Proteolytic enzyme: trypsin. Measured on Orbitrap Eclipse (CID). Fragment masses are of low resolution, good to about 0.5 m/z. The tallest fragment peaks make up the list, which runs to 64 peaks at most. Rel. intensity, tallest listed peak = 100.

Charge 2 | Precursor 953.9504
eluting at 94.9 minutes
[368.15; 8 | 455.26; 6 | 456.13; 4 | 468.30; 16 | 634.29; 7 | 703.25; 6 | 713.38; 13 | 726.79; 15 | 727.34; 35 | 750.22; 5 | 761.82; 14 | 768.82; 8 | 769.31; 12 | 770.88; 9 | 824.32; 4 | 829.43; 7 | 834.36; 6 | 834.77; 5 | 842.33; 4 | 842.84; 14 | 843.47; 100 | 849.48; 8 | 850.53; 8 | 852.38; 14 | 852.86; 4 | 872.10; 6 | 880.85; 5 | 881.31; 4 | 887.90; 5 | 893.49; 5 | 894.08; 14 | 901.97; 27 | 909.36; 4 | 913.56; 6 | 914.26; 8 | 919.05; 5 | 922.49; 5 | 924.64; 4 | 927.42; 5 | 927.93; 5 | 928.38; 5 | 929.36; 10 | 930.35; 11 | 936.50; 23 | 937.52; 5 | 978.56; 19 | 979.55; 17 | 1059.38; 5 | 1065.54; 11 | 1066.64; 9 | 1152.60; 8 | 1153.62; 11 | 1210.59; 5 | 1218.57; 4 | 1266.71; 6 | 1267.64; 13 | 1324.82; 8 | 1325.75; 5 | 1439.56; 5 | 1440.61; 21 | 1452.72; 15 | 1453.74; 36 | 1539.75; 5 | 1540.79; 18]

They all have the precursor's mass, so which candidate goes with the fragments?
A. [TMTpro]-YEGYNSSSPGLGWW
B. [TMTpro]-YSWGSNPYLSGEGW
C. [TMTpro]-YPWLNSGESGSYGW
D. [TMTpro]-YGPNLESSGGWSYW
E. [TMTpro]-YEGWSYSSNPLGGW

Candidate D: [TMTpro]-YGPNLESSGGWSYW. b and y ions with a match: 2 for A, 2 for B, 6 for C, 13 for D and 3 for E.

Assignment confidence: near certain
Peak assignments: 368.15 -> y2; 455.26 -> y3; 468.30 -> b1; 824.32 -> y7-H2O; 842.33 -> y7; 849.48 -> b5; 929.36 -> y8; 978.56 -> b6; 1065.54 -> b7; 1066.64 -> b7 13C; 1152.60 -> b8; 1266.71 -> b10; 1267.64 -> y11-H2O; 1439.56 -> y13; 1452.72 -> b11; 1539.75 -> b12